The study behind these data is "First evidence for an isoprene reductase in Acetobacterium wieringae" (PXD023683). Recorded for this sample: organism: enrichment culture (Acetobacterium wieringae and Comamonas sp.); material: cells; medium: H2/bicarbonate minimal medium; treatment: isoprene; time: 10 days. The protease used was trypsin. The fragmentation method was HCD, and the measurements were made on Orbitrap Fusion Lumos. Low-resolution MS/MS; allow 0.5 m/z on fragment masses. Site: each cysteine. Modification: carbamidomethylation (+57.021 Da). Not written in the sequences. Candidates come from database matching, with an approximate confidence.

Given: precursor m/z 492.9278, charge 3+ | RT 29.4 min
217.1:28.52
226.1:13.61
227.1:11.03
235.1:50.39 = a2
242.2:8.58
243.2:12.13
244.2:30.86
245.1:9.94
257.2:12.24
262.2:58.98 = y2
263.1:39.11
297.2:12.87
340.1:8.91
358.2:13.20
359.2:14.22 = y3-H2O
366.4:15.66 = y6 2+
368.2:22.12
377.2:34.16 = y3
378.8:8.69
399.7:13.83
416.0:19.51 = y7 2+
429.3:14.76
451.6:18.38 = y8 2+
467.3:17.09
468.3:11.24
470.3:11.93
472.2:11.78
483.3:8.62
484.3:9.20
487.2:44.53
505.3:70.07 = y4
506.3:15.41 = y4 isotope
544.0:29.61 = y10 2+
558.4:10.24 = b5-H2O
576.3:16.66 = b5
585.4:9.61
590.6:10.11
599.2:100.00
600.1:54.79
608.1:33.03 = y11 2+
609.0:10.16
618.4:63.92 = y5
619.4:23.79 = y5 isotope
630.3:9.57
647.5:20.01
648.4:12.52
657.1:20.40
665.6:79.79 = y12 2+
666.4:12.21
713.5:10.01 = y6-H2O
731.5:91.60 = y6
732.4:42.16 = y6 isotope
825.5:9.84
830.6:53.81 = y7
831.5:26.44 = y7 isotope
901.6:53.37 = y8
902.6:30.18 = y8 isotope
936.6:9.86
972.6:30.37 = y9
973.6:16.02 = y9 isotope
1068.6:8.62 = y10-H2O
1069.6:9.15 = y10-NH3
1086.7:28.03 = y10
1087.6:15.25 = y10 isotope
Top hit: FDQNAAVLIKDDK
Estimated probability: 99%
PTMs: none; Molecular formula: C65H105N17O22; Monoisotopic mass: 1475.7620 Da; Precursor error: -0.3 ppm; Backbone bonds with an ion: 11 of 12; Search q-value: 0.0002; Observed mass: 1475.762 Da; Order taken from the database: D12-K13